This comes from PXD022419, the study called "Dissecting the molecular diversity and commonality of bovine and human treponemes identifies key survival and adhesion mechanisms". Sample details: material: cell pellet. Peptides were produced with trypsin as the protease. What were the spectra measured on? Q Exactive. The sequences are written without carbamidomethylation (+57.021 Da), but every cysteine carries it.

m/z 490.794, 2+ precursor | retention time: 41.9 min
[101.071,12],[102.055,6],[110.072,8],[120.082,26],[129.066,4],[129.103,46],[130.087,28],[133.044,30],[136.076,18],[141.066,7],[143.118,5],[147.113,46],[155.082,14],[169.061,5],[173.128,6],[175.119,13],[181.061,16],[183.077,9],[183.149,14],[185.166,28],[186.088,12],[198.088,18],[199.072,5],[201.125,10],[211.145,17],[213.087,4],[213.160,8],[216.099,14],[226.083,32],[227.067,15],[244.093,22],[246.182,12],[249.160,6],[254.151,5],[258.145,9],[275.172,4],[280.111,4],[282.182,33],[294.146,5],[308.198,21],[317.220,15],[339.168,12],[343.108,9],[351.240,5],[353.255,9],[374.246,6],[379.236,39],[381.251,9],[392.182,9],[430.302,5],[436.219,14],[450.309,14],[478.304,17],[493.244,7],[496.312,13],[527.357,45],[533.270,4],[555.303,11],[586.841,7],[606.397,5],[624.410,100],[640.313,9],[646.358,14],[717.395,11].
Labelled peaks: {"y6": 624.410, "y1-18": 129.103, "y1": 147.113, "y5": 527.357, "int. PPLA": 379.236, "int. PLA": 282.182, "b2-18": 226.083, "y1-17": 130.087, "b2": 244.093, "int. LPP": 308.198, "int. PPLAV": 478.304, "int. LP": 211.145, "b2-17": 227.067, "y3": 317.220, "b4-18": 436.219, "a2": 216.099, "b6-18": 646.358, "int. LP-28": 183.149, "b3-18": 339.168, "y2": 246.182, "a1": 101.071, "b7-18": 717.395, "int. PLAV": 381.251, "y4": 430.302, "b5-18": 533.270}
Proposed peptide: QDLPPLAVK
How sure: confident, 99%
Molecular formula: C45H77N11O13
Bonds covered: 7 of 8
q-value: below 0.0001
Protein match: Efflux RND transporter periplasmic adaptor subunit (FUT82_12195, A0A0B7GRZ7)
Protein positions: 44-52
Neutral mass: 979.573 Da
Order taken from the database: Q1-D2